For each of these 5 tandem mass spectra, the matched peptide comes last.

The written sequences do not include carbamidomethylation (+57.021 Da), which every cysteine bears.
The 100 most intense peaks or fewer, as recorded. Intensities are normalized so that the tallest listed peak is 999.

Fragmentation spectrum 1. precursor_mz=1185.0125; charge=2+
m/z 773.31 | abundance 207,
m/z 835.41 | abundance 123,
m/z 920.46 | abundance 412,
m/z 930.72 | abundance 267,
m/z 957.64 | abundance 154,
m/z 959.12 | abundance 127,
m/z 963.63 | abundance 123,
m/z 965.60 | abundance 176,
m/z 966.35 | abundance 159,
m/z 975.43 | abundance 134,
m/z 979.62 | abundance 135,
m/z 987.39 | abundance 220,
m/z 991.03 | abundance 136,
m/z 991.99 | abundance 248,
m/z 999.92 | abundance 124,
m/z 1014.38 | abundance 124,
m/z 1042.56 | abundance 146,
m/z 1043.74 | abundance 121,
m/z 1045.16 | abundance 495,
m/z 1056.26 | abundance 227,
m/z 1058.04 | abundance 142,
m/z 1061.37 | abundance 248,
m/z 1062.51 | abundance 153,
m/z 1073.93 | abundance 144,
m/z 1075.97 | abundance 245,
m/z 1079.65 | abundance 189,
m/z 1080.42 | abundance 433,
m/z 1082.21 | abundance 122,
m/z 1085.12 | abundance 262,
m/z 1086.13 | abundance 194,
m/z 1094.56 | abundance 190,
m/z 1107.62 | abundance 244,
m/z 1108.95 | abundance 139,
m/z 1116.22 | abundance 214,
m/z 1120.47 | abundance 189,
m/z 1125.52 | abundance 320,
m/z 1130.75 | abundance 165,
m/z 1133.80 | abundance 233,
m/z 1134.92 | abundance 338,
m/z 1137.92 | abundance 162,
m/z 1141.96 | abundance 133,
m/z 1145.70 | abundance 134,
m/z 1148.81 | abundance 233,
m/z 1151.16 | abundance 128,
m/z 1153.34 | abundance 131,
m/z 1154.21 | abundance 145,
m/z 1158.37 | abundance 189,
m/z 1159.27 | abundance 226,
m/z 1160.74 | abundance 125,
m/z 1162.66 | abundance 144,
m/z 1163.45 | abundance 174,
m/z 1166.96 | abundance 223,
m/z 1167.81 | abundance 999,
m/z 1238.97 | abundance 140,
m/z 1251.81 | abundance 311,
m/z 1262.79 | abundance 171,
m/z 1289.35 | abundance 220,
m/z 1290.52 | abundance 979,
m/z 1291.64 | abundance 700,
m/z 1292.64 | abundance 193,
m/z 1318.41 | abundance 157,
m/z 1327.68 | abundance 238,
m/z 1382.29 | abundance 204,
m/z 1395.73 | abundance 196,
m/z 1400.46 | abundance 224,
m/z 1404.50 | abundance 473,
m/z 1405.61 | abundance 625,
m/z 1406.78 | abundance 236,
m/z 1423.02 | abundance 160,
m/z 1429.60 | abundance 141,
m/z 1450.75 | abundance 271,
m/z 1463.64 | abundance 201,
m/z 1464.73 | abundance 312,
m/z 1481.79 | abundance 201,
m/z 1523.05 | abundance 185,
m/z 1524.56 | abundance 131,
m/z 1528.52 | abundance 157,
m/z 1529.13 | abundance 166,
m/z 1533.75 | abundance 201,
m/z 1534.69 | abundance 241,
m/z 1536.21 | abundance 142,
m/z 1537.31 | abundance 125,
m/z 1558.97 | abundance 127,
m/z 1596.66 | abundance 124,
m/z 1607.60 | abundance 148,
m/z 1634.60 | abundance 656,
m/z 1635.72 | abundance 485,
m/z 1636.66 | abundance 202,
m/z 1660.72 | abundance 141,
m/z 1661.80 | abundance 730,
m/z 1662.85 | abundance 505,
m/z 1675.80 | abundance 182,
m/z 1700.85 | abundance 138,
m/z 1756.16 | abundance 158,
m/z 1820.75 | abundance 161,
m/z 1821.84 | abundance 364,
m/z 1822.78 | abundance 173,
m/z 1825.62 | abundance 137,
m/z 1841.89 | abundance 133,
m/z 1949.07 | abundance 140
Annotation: 773.31 (y(6)) | 920.46 (y(7)) | 1080.42 (y(8)) | 1290.52 (y(10)) | 1404.50 (y(11)) | 1533.75 (y(12)) | 1634.60 (y(13)) | 1820.75 (y(14)) | 1289.35 (b(12)) | 1596.66 (b(14)) | 1825.62 (b(16)) | 1061.37 (b(10)-H2O) | 1158.37 (b(11)-H2O) | 1062.51 (b(10)-H2O iso1) | 1291.64 (y(10) iso1) | 1534.69 (y(12) iso1) | 1635.72 (y(13) iso1)
Match: SGFEGAWTENPLCFDNSYFK, almost certain, 99%
Error: -0.1 ppm | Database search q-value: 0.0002 | Taxon: Ceratopteris richardii | Observed mass: 2368.010 Da

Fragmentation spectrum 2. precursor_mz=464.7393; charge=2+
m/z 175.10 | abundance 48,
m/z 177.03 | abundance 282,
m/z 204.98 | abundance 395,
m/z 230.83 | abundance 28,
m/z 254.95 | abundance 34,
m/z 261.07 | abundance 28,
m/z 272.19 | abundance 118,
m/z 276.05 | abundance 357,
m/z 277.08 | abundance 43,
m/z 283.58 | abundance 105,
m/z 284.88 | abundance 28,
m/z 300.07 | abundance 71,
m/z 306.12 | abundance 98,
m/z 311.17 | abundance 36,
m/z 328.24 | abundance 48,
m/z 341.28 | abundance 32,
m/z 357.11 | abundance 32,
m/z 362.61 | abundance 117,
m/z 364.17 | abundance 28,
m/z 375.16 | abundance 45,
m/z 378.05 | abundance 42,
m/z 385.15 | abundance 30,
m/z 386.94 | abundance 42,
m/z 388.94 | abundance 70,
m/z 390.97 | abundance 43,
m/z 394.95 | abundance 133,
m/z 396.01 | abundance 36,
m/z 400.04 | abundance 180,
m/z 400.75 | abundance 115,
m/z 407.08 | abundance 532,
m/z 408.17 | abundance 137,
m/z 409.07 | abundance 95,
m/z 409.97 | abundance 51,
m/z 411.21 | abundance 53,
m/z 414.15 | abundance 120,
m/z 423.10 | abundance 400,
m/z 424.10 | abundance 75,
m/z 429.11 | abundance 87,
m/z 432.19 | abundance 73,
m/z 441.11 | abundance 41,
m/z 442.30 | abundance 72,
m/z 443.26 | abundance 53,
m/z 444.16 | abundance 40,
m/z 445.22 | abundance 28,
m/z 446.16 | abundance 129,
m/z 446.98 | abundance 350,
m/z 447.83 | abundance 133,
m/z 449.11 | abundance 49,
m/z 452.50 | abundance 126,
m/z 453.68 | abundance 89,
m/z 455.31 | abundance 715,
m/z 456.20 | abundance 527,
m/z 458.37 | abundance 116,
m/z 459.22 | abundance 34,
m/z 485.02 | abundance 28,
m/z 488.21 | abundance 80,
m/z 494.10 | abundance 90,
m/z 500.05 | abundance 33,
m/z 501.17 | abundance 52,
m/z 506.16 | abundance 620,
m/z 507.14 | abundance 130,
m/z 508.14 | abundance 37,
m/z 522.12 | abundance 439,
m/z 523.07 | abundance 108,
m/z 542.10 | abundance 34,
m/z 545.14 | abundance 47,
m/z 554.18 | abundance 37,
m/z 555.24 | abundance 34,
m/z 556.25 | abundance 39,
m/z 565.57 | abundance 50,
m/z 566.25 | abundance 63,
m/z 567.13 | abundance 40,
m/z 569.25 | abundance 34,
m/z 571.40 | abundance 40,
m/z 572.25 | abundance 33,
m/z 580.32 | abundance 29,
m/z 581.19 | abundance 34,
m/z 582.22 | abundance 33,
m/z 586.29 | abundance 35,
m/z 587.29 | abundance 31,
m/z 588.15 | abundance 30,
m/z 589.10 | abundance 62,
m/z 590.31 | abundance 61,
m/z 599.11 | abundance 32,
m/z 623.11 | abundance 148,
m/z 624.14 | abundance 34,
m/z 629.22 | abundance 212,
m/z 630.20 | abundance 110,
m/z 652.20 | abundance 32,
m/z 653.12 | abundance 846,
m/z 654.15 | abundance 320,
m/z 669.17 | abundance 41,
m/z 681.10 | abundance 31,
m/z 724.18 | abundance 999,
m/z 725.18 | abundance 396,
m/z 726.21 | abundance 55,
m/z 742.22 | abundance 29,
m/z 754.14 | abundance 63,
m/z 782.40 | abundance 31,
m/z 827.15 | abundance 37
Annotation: 175.10 (y(1)) | 306.12 (y(2)) | 407.08 (y(3)) | 506.16 (y(4)) | 653.12 (y(5)) | 724.18 (y(6)) | 362.61 (y(6)++) | 204.98 (b(2)) | 276.05 (b(3)) | 423.10 (b(4)) | 522.12 (b(5)) | 623.11 (b(6)) | 177.03 (a(2)) | 455.31 (p-H2O++) | 408.17 (y(3) iso1) | 424.10 (b(4) iso1) | 507.14 (y(4) iso1) | 523.07 (b(5) iso1) | 624.14 (b(6) iso1) | 654.15 (y(5) iso1) | 725.18 (y(6) iso1)
Match: GFAFVTMR, almost certain, 99%
Error: +0.4 ppm | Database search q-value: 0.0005 | Taxon: Ceratopteris richardii | Observed mass: 927.464 Da

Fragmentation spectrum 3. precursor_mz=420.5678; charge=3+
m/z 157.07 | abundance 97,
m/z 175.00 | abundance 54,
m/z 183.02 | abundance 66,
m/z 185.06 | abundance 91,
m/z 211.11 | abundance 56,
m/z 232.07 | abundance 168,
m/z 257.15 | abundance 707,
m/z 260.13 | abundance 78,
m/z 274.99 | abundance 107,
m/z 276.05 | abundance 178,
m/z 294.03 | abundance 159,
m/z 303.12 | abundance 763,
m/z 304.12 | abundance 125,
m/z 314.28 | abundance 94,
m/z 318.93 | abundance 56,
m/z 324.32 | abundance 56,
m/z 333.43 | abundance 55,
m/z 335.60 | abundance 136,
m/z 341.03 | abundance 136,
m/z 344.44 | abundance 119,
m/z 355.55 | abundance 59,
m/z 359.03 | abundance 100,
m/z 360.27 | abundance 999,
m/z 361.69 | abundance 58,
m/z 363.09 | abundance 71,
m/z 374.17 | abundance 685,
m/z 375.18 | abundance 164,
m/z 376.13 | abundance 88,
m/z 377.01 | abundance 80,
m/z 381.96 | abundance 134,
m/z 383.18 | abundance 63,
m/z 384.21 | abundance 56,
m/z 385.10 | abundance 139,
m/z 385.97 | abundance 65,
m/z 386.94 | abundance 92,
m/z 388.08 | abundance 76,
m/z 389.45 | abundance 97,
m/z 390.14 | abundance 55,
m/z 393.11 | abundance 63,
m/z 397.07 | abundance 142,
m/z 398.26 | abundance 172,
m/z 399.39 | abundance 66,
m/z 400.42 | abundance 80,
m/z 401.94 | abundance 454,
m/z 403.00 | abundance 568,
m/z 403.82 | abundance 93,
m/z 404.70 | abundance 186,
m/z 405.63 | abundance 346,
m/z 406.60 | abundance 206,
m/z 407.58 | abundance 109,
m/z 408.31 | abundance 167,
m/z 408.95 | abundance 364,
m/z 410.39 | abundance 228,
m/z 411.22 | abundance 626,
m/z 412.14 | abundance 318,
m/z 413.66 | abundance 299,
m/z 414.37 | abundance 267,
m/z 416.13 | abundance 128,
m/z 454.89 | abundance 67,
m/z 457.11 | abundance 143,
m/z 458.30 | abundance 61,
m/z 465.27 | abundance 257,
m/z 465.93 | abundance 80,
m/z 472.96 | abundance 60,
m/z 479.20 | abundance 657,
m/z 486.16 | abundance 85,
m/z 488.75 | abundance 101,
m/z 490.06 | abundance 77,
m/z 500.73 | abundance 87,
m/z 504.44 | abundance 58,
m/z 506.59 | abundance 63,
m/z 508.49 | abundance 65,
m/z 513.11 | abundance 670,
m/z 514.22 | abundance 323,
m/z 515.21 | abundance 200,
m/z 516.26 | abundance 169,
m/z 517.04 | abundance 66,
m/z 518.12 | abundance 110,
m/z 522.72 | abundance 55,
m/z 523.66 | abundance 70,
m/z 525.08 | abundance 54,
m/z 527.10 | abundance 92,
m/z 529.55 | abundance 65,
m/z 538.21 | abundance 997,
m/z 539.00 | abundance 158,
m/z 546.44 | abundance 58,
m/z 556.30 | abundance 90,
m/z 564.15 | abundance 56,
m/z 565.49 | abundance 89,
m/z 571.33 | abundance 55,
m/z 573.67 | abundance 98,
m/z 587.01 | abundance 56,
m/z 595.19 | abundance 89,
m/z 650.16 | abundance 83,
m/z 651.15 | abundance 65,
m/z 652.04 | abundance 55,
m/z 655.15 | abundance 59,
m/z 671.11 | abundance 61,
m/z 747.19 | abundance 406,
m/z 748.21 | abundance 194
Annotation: 175.00 (y(1)) | 232.07 (y(2)) | 303.12 (y(3)) | 416.13 (y(4)) | 513.11 (y(5)) | 257.15 (y(5)++) | 488.75 (y(8)++) | 538.21 (y(9)++) | 185.06 (b(2)) | 747.19 (b(6)) | 374.17 (b(6)++) | 479.20 (b(8)++) | 157.07 (a(2) or y(1)-H2O) | 748.21 (b(6) iso1)
Match: ALVHYYPLAGR, almost certain, 99%
Error: -0.5 ppm | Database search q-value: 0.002 | Taxon: Ceratopteris richardii | Observed mass: 1258.682 Da

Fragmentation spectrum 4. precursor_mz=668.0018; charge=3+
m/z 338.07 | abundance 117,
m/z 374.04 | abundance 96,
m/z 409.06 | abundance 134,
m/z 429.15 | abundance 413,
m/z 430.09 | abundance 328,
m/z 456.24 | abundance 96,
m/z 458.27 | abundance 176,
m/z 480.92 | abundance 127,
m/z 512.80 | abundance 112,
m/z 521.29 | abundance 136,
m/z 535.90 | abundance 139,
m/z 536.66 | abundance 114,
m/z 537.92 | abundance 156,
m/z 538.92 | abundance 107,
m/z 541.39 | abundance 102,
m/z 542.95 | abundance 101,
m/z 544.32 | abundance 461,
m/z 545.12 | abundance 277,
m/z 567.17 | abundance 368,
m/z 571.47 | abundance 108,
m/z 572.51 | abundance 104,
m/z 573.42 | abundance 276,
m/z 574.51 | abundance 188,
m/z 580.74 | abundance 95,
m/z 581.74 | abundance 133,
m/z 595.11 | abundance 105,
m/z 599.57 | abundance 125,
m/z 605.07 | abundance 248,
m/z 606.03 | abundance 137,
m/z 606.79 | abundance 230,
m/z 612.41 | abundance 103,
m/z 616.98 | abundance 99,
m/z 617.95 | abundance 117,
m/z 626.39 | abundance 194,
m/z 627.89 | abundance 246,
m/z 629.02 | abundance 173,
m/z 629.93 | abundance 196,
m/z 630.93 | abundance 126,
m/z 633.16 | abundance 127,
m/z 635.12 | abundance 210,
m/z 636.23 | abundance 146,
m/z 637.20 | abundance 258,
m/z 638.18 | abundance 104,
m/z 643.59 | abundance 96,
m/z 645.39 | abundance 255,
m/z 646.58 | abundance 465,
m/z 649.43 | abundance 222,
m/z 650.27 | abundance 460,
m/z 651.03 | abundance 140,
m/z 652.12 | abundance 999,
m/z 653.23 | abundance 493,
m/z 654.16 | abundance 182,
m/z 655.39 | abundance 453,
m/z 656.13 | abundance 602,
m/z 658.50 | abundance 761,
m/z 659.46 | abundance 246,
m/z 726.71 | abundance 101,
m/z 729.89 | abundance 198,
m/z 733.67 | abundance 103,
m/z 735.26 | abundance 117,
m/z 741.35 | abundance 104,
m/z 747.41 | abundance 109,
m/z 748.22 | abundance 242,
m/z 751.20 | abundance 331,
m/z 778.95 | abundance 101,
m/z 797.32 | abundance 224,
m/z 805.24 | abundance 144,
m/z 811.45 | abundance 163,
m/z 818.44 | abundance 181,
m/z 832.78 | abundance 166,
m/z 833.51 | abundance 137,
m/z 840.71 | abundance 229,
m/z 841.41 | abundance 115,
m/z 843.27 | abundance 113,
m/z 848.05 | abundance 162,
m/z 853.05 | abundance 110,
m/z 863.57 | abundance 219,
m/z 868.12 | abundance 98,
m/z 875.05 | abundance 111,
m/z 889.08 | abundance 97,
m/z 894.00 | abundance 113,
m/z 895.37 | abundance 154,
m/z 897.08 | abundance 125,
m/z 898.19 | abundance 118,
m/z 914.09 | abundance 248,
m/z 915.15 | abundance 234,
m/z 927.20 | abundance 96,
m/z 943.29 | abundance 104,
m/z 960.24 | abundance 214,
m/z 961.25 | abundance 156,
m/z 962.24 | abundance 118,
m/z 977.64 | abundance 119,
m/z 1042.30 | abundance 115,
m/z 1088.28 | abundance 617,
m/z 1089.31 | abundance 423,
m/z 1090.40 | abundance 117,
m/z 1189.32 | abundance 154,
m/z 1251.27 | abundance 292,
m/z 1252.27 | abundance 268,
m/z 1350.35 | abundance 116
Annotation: 338.07 (y(2)) | 409.06 (y(3)) | 537.92 (y(4)) | 652.12 (y(5)) | 751.20 (y(6)) | 1042.30 (y(8)) | 571.47 (y(9)++) | 729.89 (y(12)++) | 960.24 (b(9)) | 1088.28 (b(10)) | 626.39 (b(11)++) | 797.32 (b(14)++) | 832.78 (b(15)++) | 544.32 (b(5) or b(10)++) | 914.09 (y(7) or b(16)++) | 653.23 (y(5) iso1) | 961.25 (b(9) iso1) | 1089.31 (b(10) iso1)
Match: LGPYITDTVQYVNEAYR, almost certain, 99%
Error: -0.4 ppm | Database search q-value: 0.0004 | Taxon: Ceratopteris richardii | Observed mass: 2000.984 Da

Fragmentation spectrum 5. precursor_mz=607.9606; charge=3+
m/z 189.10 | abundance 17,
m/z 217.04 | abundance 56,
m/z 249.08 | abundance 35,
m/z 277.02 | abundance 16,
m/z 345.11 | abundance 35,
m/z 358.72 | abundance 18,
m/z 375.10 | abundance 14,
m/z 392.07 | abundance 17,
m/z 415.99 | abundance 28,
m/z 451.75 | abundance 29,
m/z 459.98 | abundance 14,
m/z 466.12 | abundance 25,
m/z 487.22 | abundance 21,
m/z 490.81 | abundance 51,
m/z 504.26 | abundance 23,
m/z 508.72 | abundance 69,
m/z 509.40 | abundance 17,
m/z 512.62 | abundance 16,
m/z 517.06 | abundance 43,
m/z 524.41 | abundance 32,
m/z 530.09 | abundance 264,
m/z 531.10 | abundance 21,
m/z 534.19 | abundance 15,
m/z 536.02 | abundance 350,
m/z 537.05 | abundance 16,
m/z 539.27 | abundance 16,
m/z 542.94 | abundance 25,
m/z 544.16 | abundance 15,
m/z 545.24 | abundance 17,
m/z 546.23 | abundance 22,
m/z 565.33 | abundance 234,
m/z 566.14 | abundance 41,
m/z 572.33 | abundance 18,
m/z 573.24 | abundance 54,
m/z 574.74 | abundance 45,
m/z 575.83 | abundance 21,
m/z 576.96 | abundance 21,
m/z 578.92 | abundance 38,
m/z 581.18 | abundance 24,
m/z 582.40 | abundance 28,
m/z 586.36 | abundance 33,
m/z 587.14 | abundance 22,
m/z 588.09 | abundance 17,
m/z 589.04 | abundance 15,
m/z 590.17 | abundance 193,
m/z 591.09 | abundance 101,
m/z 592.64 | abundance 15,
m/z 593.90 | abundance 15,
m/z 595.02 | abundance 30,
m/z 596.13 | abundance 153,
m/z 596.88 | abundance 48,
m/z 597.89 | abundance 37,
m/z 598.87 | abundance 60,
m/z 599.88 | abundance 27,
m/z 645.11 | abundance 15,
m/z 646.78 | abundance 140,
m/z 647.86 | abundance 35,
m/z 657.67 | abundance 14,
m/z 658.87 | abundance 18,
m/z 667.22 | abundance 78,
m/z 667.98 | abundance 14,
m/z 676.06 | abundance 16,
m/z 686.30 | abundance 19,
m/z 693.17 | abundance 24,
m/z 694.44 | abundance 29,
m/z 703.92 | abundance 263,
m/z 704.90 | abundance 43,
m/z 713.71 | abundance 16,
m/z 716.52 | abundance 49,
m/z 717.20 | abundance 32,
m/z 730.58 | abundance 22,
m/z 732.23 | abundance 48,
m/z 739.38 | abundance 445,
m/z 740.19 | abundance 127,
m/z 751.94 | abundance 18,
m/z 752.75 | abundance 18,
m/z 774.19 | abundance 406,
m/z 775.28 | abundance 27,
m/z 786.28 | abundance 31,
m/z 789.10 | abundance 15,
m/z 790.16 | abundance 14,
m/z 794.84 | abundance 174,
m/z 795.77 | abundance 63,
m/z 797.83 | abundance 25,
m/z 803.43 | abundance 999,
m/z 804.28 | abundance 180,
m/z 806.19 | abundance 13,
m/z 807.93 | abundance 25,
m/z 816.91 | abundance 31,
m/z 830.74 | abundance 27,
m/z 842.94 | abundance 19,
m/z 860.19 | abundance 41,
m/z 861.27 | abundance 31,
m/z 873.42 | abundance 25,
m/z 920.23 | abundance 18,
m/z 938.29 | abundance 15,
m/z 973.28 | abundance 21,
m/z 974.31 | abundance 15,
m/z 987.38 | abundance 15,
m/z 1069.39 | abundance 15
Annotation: 546.23 (y(4)) | 508.72 (y(8)++) | 565.33 (y(9)++) | 646.78 (y(10)++) | 703.92 (y(11)++) | 739.38 (y(12)++) | 803.43 (y(13)++) | 536.02 (y(13)+++) | 217.04 (b(2)) | 345.11 (b(3)) | 530.09 (b(5)) | 693.17 (b(6)) | 794.84 (y(13)-NH3++ or y(13)-H2O++) | 531.10 (b(5) iso1)
Match: SEQANYLNWAVHSFR, almost certain, 99%
Error: +0.3 ppm | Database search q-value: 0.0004 | Taxon: Ceratopteris richardii | Observed mass: 1820.860 Da

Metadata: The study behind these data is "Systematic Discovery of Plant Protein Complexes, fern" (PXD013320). Sample species: Ceratopteris richardii. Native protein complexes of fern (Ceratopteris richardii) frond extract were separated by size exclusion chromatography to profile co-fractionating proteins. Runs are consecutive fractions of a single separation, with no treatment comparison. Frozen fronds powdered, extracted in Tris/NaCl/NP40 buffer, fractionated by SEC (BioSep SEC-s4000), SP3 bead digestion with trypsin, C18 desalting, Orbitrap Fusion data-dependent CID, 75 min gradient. Proteins were proteolysed with trypsin. MS instrument: Orbitrap Fusion. Low-resolution MS/MS; allow 0.5 m/z on fragment masses.